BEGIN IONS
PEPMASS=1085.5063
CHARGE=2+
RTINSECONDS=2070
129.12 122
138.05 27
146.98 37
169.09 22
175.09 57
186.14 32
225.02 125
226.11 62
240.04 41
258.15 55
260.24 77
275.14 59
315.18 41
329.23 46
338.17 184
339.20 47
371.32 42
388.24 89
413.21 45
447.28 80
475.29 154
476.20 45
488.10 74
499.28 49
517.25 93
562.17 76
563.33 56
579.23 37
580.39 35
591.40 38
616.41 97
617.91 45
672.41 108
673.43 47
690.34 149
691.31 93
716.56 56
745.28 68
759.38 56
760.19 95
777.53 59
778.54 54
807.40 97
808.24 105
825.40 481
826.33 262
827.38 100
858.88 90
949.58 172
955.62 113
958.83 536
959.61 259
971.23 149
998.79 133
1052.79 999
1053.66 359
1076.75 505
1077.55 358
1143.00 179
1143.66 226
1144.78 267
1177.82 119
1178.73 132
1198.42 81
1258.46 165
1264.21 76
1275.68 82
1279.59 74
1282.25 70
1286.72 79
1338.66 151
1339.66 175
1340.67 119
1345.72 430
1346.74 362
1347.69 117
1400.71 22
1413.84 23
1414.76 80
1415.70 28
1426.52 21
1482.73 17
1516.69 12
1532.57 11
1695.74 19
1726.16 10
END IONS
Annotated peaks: 260.24 (y2 +LK), 388.24 (y3 +Q), 517.25 (y4 +E), 616.41 (y5 +V), 745.28 (y6 +E), 1345.72 (y11), 1695.74 (y14 +SQC(diox)), 225.02 (b2 +SH), 338.17 (b3 +I), 475.29 (b4 +H), 562.17 (b5 +S), 690.34 (b6 +Q), 825.40 (b7 +C(diox)), 129.12 (y1-18), 371.32 (y3-17), 499.28 (y4-18), 672.41 (b6-18), 807.40 (b7-18), 808.24 (b7-17), 447.28 (a4), 1076.75 (precursor-18^2+), 476.20 (b4 isotope), 826.33 (b7 isotope), 1346.74 (y11 isotope)
Top candidate: SHIHSQC(diox)EELQTEVEQLK, probability 0.90
Chemical formula: C89H144N26O35S
Calculated mass: 2169.0008 Da
Precursor mass error: -1.3 ppm
Share of listed intensity explained: 36%
Protein: MORC family CW-type zinc finger protein 3 (Morc3, F7BJB9)
Order taken from the database: S1-H2, E8-T12, L17-K18

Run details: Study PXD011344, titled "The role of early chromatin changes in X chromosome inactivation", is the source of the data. The sample analysed here came from Mus musculus. The sample: strain: TX1072 female embryonic stem cell line or derived clone; material: embryonic stem cell nuclear extract; extract: anti-FLAG immunoprecipitation, on-bead digest. The proteins underwent trypsin digestion. Fragment spectra were generated by HCD and measured on Orbitrap Fusion. The fragment scans are low resolution (about ±0.5 m/z).